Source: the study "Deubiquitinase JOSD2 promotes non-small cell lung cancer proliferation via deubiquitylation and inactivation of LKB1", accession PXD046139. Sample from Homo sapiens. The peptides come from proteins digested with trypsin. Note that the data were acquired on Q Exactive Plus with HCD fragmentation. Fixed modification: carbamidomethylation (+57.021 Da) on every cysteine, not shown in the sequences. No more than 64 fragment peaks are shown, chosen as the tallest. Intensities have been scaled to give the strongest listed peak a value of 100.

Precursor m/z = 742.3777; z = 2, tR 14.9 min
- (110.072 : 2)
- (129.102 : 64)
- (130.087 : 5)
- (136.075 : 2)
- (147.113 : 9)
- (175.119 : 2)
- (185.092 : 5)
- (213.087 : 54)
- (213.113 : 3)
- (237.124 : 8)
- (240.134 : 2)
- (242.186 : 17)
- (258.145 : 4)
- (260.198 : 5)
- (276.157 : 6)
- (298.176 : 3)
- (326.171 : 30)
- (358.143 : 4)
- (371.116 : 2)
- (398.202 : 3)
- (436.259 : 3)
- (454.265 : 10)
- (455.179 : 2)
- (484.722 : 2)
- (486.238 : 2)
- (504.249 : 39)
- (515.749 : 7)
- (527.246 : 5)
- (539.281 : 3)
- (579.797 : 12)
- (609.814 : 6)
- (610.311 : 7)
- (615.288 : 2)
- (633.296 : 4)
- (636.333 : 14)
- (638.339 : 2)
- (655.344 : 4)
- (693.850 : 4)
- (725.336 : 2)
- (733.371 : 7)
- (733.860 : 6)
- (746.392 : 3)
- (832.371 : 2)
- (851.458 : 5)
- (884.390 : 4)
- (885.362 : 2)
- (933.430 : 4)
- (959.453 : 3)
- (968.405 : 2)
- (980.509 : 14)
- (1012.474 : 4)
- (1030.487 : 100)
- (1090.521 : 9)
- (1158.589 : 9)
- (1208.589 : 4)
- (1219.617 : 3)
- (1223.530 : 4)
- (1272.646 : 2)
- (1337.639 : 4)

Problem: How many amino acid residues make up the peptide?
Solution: The peptide is 13 residues long.

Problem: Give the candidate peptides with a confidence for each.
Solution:
1. PDIKPSNVEPMEK (confidence 0.99)

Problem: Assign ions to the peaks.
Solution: 129.102 y1-H2O; 130.087 y1-NH3; 147.113 y1; 185.092 a2; 213.087 b2; 242.186 internal-IK; 258.145 y2-H2O; 276.157 y2; 298.176 a3; 326.171 b3; 358.143 internal-EPM; 398.202 internal-PSNV; 436.259 b4-H2O; 454.265 b4; 486.238 y4-H2O; 504.249 y4; 515.749 y9^2; 527.246 internal-PSNVE; 539.281 b10^2; 579.797 y10^2; 615.288 y5-H2O; 633.296 y5; 636.333 y11^2; 638.339 b6; 693.850 y12^2; 733.371 p-H2O^2; 733.860 p-NH3^2; 851.458 b8; 933.430 y8; 980.509 b9; 1012.474 y9-H2O; 1030.487 y9; 1158.589 y10; 1208.589 b11; 1337.639 b12

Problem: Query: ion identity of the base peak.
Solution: m/z: 1030.487 | Ion: y9 | Description: the last 9 residues (PSNVEPMEK), charge 1+

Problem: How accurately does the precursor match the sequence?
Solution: +1.4 ppm, based on a calculated m/z of 742.3767.